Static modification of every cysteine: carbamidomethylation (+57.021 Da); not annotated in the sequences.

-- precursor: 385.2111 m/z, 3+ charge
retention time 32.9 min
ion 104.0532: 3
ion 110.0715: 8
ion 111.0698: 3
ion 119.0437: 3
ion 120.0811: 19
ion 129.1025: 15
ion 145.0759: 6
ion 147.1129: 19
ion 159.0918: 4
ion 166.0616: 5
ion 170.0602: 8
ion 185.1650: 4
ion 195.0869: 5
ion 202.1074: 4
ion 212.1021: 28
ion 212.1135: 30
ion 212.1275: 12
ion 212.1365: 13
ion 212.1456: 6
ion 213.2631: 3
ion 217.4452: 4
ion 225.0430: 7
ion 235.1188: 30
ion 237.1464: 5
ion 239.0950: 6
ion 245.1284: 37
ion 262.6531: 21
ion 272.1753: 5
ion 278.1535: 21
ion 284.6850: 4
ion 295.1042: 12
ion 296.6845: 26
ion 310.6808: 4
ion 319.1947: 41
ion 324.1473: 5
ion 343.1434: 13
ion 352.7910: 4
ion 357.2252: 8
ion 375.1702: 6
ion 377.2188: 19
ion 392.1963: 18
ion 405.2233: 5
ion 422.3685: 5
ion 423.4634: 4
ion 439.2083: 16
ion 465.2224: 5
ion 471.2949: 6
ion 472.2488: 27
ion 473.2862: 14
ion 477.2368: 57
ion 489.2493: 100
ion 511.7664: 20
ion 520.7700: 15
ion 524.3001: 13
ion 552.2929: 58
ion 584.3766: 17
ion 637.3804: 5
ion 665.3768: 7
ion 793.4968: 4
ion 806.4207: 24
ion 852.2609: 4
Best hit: LPHGFLPNMK
Match confidence: 99%
Formula: C54H84N14O12S; Backbone bonds with an ion: 9 of 9; Species: Homo sapiens; Precursor neutral mass: 1152.611 Da
Interpreted peaks: 489.25 [y4], 552.29 [b5], 245.13 [y4²⁺], 235.12 [int(PH)], 212.10 [int(PN)], 472.25 [y8²⁺], 806.42 [y7], 278.15 [y2], 147.11 [y1], 120.08 [Imm-F], 392.20 [y3], 439.21 [int(PHGF)], 129.10 [y1-H2O], 520.77 [y9²⁺], 343.14 [int(PNM)], 524.30 [a5], 110.07 [Imm-H], 665.38 [b6], 375.17 [y3-NH3], 637.38 [a6], 195.09 [int(HG)], 405.22 [b4], 104.05 [Imm-M]

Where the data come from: Organism: Homo sapiens. The sample: strain: U2OS; material: cells; method: Q Exactive HF; fraction: F6. Proteolytic enzyme: trypsin. Fragmentation was done with HCD.